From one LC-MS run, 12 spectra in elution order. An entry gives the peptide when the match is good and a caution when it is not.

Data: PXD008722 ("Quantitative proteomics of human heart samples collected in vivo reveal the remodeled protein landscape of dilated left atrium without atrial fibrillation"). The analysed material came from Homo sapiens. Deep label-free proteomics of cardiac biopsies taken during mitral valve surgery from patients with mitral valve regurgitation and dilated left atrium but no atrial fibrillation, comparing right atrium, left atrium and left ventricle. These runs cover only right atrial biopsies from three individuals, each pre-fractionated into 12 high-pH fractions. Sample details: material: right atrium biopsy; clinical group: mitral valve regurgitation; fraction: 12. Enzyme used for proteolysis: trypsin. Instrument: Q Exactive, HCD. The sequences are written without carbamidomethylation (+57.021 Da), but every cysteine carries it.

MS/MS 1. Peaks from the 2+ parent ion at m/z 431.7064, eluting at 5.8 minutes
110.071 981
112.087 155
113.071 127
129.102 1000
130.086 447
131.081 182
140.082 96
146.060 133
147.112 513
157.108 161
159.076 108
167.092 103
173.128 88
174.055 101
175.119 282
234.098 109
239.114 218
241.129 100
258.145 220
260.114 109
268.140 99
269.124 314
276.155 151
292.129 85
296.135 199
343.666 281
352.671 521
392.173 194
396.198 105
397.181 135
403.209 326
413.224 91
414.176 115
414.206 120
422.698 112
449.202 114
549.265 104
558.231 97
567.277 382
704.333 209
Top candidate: GTHTW[Trp->Kynurenin]EK 90%
Precursor error: +0.2 ppm; Bonds covered: 5 of 6
Peaks accounted for:
ion	m/z
immonium H	110.071
y1-H2O+	129.102
y1-NH3+	130.086
a2+	131.081
y1+	147.112
b2+	159.076
TH internal	239.114
y2-H2O+	258.145
a3+	268.140
y2+	276.155
TW[Trp->Kynurenin] internal	292.129
b3+	296.135
y5-H2O++	343.666
y5++	352.671
b4+	397.181
precursor-H2O++	422.698
y3-NH3+	449.202
y4-H2O+	549.265
HTW[Trp->Kynurenin]E internal	558.231
y4+	567.277
y5+	704.333

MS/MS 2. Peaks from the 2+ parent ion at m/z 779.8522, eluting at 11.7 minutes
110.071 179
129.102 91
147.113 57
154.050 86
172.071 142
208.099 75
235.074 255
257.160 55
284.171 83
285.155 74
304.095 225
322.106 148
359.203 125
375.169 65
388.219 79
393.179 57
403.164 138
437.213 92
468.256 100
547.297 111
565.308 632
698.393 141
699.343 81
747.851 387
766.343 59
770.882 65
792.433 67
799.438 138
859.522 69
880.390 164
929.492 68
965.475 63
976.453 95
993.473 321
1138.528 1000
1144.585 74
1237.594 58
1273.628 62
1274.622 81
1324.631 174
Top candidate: no confident match

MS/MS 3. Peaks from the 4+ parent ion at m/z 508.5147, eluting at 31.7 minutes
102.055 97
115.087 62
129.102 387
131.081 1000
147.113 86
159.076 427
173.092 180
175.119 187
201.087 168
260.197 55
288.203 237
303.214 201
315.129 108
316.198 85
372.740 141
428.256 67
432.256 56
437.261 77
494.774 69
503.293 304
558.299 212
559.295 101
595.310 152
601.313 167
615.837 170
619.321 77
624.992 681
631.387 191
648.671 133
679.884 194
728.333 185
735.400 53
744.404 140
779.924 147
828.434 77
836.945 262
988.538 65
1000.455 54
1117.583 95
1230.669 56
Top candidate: no peptide assigned

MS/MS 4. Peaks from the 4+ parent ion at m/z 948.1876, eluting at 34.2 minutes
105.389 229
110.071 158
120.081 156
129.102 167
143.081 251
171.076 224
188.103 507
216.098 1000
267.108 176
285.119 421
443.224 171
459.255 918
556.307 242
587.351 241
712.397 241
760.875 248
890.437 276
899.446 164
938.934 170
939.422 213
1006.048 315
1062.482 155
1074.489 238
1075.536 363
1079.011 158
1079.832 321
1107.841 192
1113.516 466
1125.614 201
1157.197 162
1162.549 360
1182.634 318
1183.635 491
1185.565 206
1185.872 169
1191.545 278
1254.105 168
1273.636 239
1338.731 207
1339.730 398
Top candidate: NTSFTCQNEQAHTLETEYIHDETGGSHIKPQSK as its M+2 isotope 85%
Bonds covered: 7 of 32
Peaks accounted for:
ion	m/z
immonium H	110.071
immonium F	120.081
y1-H2O+	129.102
a2+	188.103
b2+	216.098
b3-H2O+	285.119
y4+	459.255
y5+	587.351
y14++	760.875
y16-NH3++	890.437
y28+++	1079.832
y29+++	1113.516
y31+++	1191.545
y22++	1254.105

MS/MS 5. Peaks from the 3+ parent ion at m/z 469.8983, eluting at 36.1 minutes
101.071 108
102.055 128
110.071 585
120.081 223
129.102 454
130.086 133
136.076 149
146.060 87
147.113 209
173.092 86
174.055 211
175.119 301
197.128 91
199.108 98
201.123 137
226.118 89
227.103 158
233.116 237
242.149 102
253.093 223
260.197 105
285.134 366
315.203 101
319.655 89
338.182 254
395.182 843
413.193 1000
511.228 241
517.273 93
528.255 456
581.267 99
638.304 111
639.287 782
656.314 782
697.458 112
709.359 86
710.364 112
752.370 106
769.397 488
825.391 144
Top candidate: HFQPEIQW[Trp->Kynurenin]YR 90%
Precursor error: -0.0 ppm; Bonds covered: 7 of 9
Peaks accounted for:
ion	m/z
immonium Q	101.071
immonium E	102.055
immonium H	110.071
immonium F	120.081
immonium Y	136.076
y1+	175.119
PE-CO internal	199.108
QP internal	226.118
PE internal	227.103
IQ internal	242.149
b2+	285.134
y2+	338.182
b3-H2O+	395.182
b3+	413.193
y3-NH3+	511.228
y3+	528.255
y4-H2O+	638.304
b5+	639.287
y4+	656.314
b6+	752.370
y5+	769.397

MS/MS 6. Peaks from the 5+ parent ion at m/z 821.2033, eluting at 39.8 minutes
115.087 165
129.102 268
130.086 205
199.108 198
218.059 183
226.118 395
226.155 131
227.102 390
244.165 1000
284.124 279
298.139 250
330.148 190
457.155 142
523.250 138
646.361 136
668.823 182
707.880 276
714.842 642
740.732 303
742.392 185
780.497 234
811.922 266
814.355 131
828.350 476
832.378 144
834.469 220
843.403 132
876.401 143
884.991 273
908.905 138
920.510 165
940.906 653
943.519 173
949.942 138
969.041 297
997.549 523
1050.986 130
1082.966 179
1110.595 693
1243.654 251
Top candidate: GCTM[Oxidation]GPHCAEKLPEAPQPEGPATSSSLQEQKPLNVIPK as its M+2 isotope 85%
Bonds covered: 10 of 37
Peaks accounted for:
ion	m/z
y1-H2O+	129.102
y1-NH3+	130.086
PE-CO internal	199.108
b2+	218.059
PQ internal	226.118
y2-H2O+	226.155
PE internal	227.102
y2+	244.165
PEG internal	284.124
PEA internal	298.139
PEAPQ internal	523.250
y18+++	646.361
y21+++	740.732
y7+	780.497
b15++	828.350
y15++	834.469
y16++	884.991
y17++	920.510
b17++	940.906
y18++	969.041
y19++	997.549
y21++	1110.595

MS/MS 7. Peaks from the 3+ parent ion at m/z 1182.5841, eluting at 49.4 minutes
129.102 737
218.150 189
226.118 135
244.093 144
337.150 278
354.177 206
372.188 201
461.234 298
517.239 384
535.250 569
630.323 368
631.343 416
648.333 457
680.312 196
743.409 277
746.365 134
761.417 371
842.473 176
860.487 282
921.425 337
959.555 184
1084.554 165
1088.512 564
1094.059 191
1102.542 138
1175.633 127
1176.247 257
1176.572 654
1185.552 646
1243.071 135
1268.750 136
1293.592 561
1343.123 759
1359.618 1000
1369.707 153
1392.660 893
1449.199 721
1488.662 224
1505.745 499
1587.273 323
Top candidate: ENKYLIVVTDGHPLEGYKEPCGGLEDAVNEAK as its M+1 isotope 99%
Bonds covered: 17 of 31
Peaks accounted for:
ion	m/z
y1-H2O+	129.102
y2+	218.150
b2+	244.093
b3-H2O+	354.177
b3+	372.188
y4+	461.234
b4-H2O+	517.239
b4+	535.250
b5-H2O+	630.323
y6+	631.343
b5+	648.333
y13++	680.312
b6-H2O+	743.409
y7+	746.365
b6+	761.417
b7-H2O+	842.473
b7+	860.487
b8+	959.555
b19-H2O++	1084.554
y20++	1088.512
y11+	1102.542
b10+	1175.633
precursor-H2O+++	1176.247
precursor-NH3+++	1176.572
y22++	1185.552
y23++	1243.071
y24++	1293.592
y25++	1343.123
y13+	1359.618
b12+	1369.707
y26++	1392.660
y27++	1449.199
y14+	1488.662
y28++	1505.745
y29++	1587.273

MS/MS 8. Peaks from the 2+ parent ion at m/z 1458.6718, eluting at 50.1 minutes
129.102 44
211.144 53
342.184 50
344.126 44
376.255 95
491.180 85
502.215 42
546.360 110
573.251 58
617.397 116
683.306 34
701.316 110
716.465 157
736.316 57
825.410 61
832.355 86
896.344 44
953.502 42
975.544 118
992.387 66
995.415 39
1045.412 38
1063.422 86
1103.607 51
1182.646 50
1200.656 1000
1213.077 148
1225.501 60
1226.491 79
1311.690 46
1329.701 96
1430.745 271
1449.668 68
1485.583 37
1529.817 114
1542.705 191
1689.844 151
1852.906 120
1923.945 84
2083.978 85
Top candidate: MTEEPLMCAYCVTEPGAGSDVAGIKTK as its M+1 isotope 99%
Bonds covered: 16 of 26
Peaks accounted for:
ion	m/z
y1-H2O+	129.102
PL internal	211.144
PLM internal	342.184
b3-H2O+	344.126
y3+	376.255
b4+	491.180
PLMC internal	502.215
y5+	546.360
PLMCA internal	573.251
y6+	617.397
b6-H2O+	683.306
b6+	701.316
y7+	716.465
PLMCAY internal	736.316
b7+	832.355
y10+	975.544
b8+	992.387
b9-H2O+	1045.412
b9+	1063.422
y12+	1103.607
y13-H2O+	1182.646
y13+	1200.656
y23++	1213.077
b10+	1226.491
y14-H2O+	1311.690
y14+	1329.701
y15+	1430.745
b12+	1485.583
y16+	1529.817
y17+	1689.844
y18+	1852.906
y19+	1923.945
y20+	2083.978

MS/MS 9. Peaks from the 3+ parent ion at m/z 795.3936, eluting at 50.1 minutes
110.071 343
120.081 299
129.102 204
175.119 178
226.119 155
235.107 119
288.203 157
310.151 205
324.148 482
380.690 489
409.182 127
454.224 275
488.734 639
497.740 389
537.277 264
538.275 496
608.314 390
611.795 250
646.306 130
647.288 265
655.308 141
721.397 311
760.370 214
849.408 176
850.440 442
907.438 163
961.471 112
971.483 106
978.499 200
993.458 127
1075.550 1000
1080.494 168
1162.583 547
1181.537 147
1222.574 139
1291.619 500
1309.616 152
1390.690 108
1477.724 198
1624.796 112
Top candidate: HGVDTHLFSVESPQELAAW[Trp->Kynurenin]TR 85%
Precursor error: +1.4 ppm; Bonds covered: 14 of 20
Peaks accounted for:
ion	m/z
immonium H	110.071
immonium F	120.081
y1+	175.119
PQ internal	226.119
FS internal	235.107
b6++	324.148
b7++	380.690
b4+	409.182
b8++	454.224
b9-H2O++	488.734
b9++	497.740
y4+	537.277
y9++	538.275
y5+	608.314
b11++	611.795
b6+	647.288
b12++	655.308
y6+	721.397
b7+	760.370
y7+	850.440
b8+	907.438
y8-NH3+	961.471
y8+	978.499
y9+	1075.550
y10+	1162.583
b11+	1222.574
y11+	1291.619
b12+	1309.616
y12+	1390.690
y13+	1477.724
y14+	1624.796

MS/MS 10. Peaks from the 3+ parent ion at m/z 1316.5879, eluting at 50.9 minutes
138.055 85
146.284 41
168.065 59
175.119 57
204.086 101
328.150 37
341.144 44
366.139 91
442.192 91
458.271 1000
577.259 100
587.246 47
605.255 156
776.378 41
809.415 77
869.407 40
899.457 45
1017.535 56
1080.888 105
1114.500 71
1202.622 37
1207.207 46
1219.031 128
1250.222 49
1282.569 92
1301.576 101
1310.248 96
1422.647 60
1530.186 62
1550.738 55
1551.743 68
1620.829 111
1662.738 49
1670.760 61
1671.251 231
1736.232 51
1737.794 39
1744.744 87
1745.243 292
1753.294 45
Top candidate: TPENYPNAGLTMNYCRNPDADKGPWCFTTDPSVR as its M+3 isotope 25%; or TPENYPNAGLTMNYCRN[Deamidated]PDADKGPWCFTTDPSVR as its M+2 isotope 15%; or TPENYPNAGLTMN[Deamidated]YCRNPDADKGPWCFTTDPSVR as its M+2 isotope 10%
Peaks accounted for, taking the likeliest candidate:
ion	m/z
y1+	175.119
b3+	328.150
PEN internal	341.144
b4+	442.192
y4+	458.271
a5+	577.259
b5-H2O+	587.246
b5+	605.255
y12+	1422.647
y13+	1550.738
y13+ M+1	1551.743
y29++	1670.760
y29++ M+1	1671.251

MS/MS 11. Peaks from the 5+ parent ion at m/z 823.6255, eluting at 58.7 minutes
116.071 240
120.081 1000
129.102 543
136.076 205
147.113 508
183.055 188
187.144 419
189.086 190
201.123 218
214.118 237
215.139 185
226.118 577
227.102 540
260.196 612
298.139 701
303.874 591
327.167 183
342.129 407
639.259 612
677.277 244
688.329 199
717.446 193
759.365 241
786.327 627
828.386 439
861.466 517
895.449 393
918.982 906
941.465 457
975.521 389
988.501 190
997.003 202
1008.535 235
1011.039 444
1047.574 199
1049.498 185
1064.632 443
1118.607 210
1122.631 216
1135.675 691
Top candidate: STPEAPEDFPQTPLKGPAVEALDSEQEIATFVKDTILK as its M+2 isotope 90%
Bonds covered: 11 of 37
Peaks accounted for:
ion	m/z
immonium F	120.081
y1-H2O+	129.102
y1+	147.113
y3++	187.144
b2+	189.086
TI internal	215.139
PQ internal	226.118
PE internal	227.102
y2+	260.196
PEA internal	298.139
PQT internal	327.167
PED internal	342.129
PEAPED internal	639.259
y6+	717.446
y15++	861.466
y16++	918.982
y17++	975.521
y18++	1011.039
y9+	1064.632
y10+	1135.675

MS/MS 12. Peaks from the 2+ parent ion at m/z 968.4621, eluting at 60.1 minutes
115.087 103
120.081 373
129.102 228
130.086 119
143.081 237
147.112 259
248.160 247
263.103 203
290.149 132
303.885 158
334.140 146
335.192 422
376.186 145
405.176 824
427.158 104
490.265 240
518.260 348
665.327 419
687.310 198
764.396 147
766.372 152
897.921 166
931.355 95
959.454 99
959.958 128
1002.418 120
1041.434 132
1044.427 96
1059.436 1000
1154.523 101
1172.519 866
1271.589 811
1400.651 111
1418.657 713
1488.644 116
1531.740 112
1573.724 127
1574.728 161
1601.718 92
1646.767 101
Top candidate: AAFDIFVLGAEDGCISTK with a sodium ion in place of a proton (+21.982 Da) (unlocalised) 90%
Peaks accounted for:
ion	m/z
a2+	115.087
immonium F	120.081
y1-H2O+	129.102
y1-NH3+	130.086
b2+	143.081
y1+	147.112
y2+	248.160
FD internal	263.103
b3+	290.149
AFD internal	334.140
y3+	335.192
FDI internal	376.186
b4+	405.176
a5+	490.265
b5+	518.260
b6+	665.327
b7+	764.396
y14++	766.372
precursor-H2O++	959.454
precursor-H2O++ M+1	959.958
y9+	1002.418
y10-H2O+	1041.434
y10+	1059.436
y11+	1172.519
b12+	1271.589
y13-H2O+	1400.651
y13+	1418.657
b14+	1488.644
y14+	1531.740
a15+	1573.724
a15+ M+1	1574.728
b15+	1601.718
y15+	1646.767